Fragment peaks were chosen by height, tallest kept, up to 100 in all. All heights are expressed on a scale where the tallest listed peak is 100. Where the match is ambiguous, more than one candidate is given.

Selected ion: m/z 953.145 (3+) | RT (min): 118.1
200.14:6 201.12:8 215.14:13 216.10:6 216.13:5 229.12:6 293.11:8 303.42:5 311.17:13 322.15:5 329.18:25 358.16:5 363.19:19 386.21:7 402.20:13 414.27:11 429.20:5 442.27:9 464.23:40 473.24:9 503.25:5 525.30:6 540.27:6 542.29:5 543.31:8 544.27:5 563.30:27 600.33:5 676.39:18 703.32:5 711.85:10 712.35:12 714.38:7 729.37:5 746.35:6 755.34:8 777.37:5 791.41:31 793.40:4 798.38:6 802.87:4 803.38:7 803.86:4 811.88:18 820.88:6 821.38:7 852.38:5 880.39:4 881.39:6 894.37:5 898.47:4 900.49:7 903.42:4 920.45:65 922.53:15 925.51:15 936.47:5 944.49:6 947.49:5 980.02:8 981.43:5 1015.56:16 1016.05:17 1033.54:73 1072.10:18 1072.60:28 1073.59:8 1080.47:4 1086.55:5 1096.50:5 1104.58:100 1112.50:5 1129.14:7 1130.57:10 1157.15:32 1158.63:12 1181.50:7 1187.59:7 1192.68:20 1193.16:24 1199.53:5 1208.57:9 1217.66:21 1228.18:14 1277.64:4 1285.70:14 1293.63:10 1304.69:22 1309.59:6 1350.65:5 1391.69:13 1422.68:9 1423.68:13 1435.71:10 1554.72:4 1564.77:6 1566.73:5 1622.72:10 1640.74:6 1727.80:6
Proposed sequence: LTNLTGESKWYEMSIAIEDIVTSEK (confidence 99%)
Modifications: none | Molecular formula: C126H201N29O44S | Matched intensity: 60% | Bond coverage: 20 of 24 | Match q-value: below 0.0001 | Organism: Bacillus atrophaeus | Residues the ladder does not order: L1-T2, S8-K9, S23-K25
Peak assignments:
1104.58 y10
1033.54 y9
920.45 y8
464.23 y4
791.41 y7
563.30 y5
329.18 b3
1304.69 y12
1217.66 y11
363.19 y3
676.39 y6
811.88 b14-H2O++
311.17 b3-H2O
1423.68 b12 isotope
402.20 int GESK
215.14 b2
712.35 b7-NH3
414.27 a4
711.85 b12++
1435.71 y13
1130.57 b10
1293.63 b11
1422.68 b12
1208.57 y21++
442.27 b4
201.12 int SI
543.31 b5
293.11 int YE
821.38 b14++ isotope
1564.77 y14
1640.74 b14
525.30 b5-H2O
216.10 int TN
820.88 b14++
944.49 b9
798.38 b8-H2O
229.12 int DI
729.37 b7
703.32 b12-NH3++
600.33 b6
777.37 b13++
429.20 int AIED
1086.55 y10-H2O
216.13 int SK
903.42 y8-NH3

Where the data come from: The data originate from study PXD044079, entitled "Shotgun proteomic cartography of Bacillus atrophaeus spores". Species sampled: Bacillus atrophaeus ATCC 9372. Sample details: strain: ATCC 9372; material: spores; extract: SDS-PAGE single band, trypsin digest. Proteolytic enzyme: trypsin. Measured on Q Exactive HF.